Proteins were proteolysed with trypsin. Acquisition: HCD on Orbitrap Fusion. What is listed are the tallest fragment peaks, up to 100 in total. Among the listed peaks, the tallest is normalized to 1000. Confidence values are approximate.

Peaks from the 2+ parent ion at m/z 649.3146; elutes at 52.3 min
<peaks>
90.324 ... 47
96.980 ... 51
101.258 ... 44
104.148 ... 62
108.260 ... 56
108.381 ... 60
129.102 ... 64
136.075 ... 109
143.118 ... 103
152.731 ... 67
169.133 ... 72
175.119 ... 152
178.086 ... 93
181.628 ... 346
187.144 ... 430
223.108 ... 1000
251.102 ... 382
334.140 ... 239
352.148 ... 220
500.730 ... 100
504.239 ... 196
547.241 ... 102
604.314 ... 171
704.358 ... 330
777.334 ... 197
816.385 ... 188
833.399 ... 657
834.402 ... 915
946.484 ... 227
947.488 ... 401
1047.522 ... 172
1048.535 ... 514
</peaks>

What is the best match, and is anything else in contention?
- SYTIETVEAER: 99%

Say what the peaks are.
Y immonium 136.075, y1 175.119, a2 223.108, b2 251.102, b3-H2O 334.140, b3 352.148, y4 504.239, y6 704.358, y7 833.399, y8 946.484, y9 1047.522